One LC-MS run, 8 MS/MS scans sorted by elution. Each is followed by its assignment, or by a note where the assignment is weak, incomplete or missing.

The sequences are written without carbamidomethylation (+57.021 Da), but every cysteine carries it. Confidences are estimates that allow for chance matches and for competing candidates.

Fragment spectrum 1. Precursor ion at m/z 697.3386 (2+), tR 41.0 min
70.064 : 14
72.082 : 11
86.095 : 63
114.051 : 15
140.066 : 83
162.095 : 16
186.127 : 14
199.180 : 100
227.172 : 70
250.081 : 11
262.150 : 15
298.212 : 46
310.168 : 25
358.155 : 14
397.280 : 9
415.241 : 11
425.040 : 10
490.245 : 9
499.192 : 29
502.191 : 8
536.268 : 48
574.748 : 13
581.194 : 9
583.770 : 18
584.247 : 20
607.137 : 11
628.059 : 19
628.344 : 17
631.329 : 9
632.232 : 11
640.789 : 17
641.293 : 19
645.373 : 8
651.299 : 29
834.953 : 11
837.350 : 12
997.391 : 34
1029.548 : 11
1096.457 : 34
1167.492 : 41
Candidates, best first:
- IIAVCADDPEYK: 0.99
Chemical formula: C61H96N14O21S; Intensity explained: 64%; Bonds covered: 8 of 11; Source protein: inorganic diphosphatase (L484_019610, W9RVW2)
Assignments: 536.268 -> y4 | 651.299 -> y5 | 837.350 -> y7 | 997.391 -> y8 | 499.192 -> y8²⁺ | 1096.457 -> y9 | 1167.492 -> y10 | 584.247 -> y10²⁺ | 640.789 -> y11²⁺ | 227.172 -> b2 | 298.212 -> b3 | 397.280 -> b4 | 628.344 -> b6 | 199.180 -> a2 | 70.064 -> immonium P | 72.082 -> immonium V | 86.095 -> immonium L/I | 641.293 -> y11²⁺+i

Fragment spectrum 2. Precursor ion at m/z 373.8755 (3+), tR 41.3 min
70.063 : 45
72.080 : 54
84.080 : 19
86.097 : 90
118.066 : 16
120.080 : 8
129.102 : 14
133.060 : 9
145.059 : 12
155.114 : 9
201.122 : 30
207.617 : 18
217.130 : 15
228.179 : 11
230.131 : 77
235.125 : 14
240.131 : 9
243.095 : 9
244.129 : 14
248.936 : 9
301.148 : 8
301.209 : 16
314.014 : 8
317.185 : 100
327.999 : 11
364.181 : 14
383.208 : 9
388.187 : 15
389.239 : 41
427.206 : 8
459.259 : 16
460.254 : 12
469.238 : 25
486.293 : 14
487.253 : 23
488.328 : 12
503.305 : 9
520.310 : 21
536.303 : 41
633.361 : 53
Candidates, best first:
- GKDSVPFLEK: 0.95
Chemical formula: C51H82N12O16; Intensity explained: 62%; Bonds covered: 5 of 9; Source protein: Aminomethyltransferase (L484_014190, W9RJW9)
Assignments: 389.239 -> y3 | 536.303 -> y4 | 633.361 -> y5 | 317.185 -> y5²⁺ | 301.148 -> b3 | 388.187 -> b4 | 487.253 -> b5 | 244.129 -> b5²⁺ | 129.102 -> y1-H2O | 469.238 -> b5-H2O | 235.125 -> b5-H2O²⁺ | 459.259 -> a5 | 70.063 -> immonium P | 72.080 -> immonium V | 84.080 -> immonium K-NH3 | 86.097 -> immonium L/I | 120.080 -> immonium F

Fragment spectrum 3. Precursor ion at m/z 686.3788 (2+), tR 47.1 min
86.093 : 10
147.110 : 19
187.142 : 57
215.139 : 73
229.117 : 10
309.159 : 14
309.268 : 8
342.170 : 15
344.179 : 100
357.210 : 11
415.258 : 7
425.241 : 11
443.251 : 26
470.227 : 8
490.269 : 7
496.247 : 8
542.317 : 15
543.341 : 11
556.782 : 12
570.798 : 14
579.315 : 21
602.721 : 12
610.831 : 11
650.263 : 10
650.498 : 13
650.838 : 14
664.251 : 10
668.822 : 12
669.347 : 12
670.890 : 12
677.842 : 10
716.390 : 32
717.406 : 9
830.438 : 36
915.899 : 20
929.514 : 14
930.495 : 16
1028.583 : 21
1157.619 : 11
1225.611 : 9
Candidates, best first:
- TLEVVNGAVNEVK: 0.99
Chemical formula: C59H102N16O21; Intensity explained: 64%; Bonds covered: 6 of 12; Source protein: Peroxisomal and mitochondrial division factor 2 (L484_021397, W9RHF1)
Assignments: 147.110 -> y1 | 716.390 -> y7 | 830.438 -> y8 | 929.514 -> y9 | 1028.583 -> y10 | 1157.619 -> y11 | 579.315 -> y11²⁺ | 215.139 -> b2 | 344.179 -> b3 | 443.251 -> b4 | 542.317 -> b5 | 357.210 -> y3-H2O | 570.798 -> y11-NH3²⁺ | 425.241 -> b4-H2O | 187.142 -> a2 | 415.258 -> a4 | 229.117 -> int(EV)

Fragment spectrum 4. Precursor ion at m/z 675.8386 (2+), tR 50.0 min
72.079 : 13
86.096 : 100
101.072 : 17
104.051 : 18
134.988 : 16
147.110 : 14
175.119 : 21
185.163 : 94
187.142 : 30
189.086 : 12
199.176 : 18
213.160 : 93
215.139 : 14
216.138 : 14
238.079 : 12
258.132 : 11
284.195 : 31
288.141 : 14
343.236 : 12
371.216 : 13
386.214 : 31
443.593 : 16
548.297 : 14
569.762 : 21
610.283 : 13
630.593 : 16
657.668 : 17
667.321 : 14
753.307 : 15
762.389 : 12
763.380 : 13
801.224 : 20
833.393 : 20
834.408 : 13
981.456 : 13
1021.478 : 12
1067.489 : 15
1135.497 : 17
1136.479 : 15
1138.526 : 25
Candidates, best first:
- IVASFEGNFPNR: 0.90
Chemical formula: C61H91N17O18; Intensity explained: 53%; Bonds covered: 5 of 11; Source protein: dynamin GTPase (L484_012638, W9SHM5)
Assignments: 175.119 -> y1 | 386.214 -> y3 | 833.393 -> y7 | 1067.489 -> y9 | 1138.526 -> y10 | 569.762 -> y10²⁺ | 213.160 -> b2 | 284.195 -> b3 | 185.163 -> a2 | 667.321 -> precursor-NH3²⁺ | 72.079 -> immonium V | 86.096 -> immonium L/I

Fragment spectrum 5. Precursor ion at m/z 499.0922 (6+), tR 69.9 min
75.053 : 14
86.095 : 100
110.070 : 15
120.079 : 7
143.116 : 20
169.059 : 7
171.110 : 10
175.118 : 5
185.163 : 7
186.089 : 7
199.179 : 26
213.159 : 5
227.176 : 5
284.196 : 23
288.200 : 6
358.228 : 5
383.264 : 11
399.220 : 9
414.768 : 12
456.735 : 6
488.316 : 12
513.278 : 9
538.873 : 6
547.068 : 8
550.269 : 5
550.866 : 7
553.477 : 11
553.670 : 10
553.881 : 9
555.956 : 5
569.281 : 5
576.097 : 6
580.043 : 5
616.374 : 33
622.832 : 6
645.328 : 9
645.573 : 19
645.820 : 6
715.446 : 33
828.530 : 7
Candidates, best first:
- LIGQFNYHHTIGDIHAFIDASRPGGPR: 0.90
Chemical formula: C135H201N41O37; Intensity explained: 43%; Bonds covered: 7 of 26; Source protein: UBA and UBX domain-containing protein (L484_014152, W9RY20)
Assignments: 175.118 -> y1 | 399.220 -> y8²⁺ | 456.735 -> y9²⁺ | 513.278 -> y10²⁺ | 555.956 -> y16³⁺ | 227.176 -> b2 | 284.196 -> b3 | 199.179 -> a2 | 186.089 -> int(GQ) | 86.095 -> immonium L/I | 110.070 -> immonium H | 120.079 -> immonium F
Apparently also in the isolation window: GLIVQSLLR, 2+, precursor 499.82. Ions: 288.200 -> y2 | 383.264 -> b4 | 488.316 -> y4 | 616.374 -> y5 | 715.446 -> y6 | 828.530 -> y7

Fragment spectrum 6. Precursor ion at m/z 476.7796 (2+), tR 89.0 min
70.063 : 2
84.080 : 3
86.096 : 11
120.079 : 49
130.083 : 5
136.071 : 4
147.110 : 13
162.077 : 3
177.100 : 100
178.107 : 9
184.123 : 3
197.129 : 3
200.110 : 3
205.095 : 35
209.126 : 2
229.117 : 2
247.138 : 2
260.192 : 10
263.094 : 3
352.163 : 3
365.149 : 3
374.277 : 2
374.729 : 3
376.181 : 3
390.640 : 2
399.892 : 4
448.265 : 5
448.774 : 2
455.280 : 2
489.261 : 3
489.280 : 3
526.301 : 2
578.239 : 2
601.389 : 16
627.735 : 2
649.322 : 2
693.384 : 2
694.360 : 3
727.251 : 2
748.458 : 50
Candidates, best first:
- GFFDLLIK: 0.98
Chemical formula: C48H73N9O11; Intensity explained: 82%; Bonds covered: 5 of 7; Source protein: NADH-cytochrome b5 reductase (L484_005844, W9QFK6)
Assignments: 147.110 -> y1 | 260.192 -> y2 | 601.389 -> y5 | 748.458 -> y6 | 374.729 -> y6²⁺ | 448.265 -> y7²⁺ | 205.095 -> b2 | 352.163 -> b3 | 130.083 -> y1-NH3 | 177.100 -> a2 | 229.117 -> int(DL) | 376.181 -> int(FDL) | 455.280 -> int(DLLI) | 84.080 -> immonium K-NH3 | 86.096 -> immonium L/I | 120.079 -> immonium F

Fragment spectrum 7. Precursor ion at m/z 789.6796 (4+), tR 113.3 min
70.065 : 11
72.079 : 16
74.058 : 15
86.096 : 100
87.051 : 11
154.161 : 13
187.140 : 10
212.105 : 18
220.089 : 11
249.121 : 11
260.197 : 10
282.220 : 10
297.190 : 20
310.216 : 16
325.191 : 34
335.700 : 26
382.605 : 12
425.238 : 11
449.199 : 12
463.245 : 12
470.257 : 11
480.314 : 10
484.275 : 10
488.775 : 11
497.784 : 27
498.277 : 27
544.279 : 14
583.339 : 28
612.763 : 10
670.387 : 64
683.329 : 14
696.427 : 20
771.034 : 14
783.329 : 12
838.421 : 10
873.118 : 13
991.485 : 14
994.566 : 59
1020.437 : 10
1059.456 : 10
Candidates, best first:
- IVADALISDCSQSVFDLITLPGGIPGAANLK: 0.60
- none of these: 0.40
Assignments: 260.197 -> y2 | 670.387 -> y7 | 335.700 -> y7²⁺ | 994.566 -> y11 | 497.784 -> y11²⁺ | 470.257 -> b5 | 583.339 -> b6 | 696.427 -> b7 | 449.199 -> int(SVFD) | 70.065 -> immonium P | 72.079 -> immonium V | 86.096 -> immonium L/I

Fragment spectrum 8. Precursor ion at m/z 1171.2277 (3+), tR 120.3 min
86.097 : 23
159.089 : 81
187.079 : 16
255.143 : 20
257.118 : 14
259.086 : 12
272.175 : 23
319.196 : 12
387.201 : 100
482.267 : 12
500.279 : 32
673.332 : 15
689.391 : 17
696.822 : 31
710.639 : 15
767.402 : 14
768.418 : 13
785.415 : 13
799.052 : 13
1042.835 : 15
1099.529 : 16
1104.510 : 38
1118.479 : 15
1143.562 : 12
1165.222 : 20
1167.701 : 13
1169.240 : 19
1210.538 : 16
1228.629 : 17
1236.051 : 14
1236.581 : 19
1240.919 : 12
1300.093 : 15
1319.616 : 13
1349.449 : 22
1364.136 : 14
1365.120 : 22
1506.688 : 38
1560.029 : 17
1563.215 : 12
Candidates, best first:
- SLWIGDLQQWMEENYLISCFAHTGEALTAK: 0.90
Chemical formula: C158H235N39O48S2; Intensity explained: 57%; Bonds covered: 9 of 29; Source protein: Polyadenylate-binding protein RBP45 (L484_017833, W9QQ20)
Assignments: 319.196 -> y3 | 689.391 -> y7 | 696.822 -> y13²⁺ | 1236.051 -> y21²⁺ | 1300.093 -> y22²⁺ | 1364.136 -> y23²⁺ | 1506.688 -> y26²⁺ | 1563.215 -> y27²⁺ | 1104.510 -> y28³⁺ | 387.201 -> b3 | 500.279 -> b4 | 785.415 -> b7 | 482.267 -> b4-H2O | 767.402 -> b7-H2O | 1165.222 -> precursor-H2O³⁺ | 86.097 -> immonium L/I | 159.089 -> immonium W

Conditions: The origin of the sample is Morus alba. Conditions of this sample: material: suspension culture cells; extract: total protein, phenol extraction, tryptic digest; treatment: control (unelicited); time: 72 h. The peptides come from proteins digested with trypsin. These are CID spectra acquired on 6550 iFunnel Q-TOF LC/MS.